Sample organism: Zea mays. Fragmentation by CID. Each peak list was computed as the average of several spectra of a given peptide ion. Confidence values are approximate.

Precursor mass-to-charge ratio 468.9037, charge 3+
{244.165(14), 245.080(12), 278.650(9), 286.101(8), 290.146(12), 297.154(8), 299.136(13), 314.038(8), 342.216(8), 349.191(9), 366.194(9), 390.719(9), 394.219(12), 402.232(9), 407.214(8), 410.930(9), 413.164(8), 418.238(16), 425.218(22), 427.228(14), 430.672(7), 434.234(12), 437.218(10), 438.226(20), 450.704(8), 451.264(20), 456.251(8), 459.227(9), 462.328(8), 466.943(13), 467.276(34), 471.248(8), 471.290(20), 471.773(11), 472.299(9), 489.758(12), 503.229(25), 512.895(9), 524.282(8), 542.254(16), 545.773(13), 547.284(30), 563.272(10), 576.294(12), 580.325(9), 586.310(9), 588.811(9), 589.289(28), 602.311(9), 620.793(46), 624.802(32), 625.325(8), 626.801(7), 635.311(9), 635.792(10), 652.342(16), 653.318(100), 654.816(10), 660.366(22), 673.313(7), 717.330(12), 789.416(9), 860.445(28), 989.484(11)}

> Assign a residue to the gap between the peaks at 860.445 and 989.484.
A gap of 129.039 fits glutamate (E), residue mass 129.043.

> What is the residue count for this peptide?
13 residues.

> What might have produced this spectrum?
VGASTEAELEDRK
Match confidence: secure

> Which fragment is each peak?
418.238 y(3); 547.284 y(4); 660.366 y(5); 789.416 y(6); 860.445 y(7); 989.484 y(8); 545.773 y(9) 2+; 589.289 y(10) 2+; 624.802 y(11) 2+; 653.318 y(12) 2+; 297.154 b(4)-H2O; 620.793 b(12)-H2O 2+

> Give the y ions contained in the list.
y3, y4, y5, y6, y7, y8, y9, y10, y11 and y12.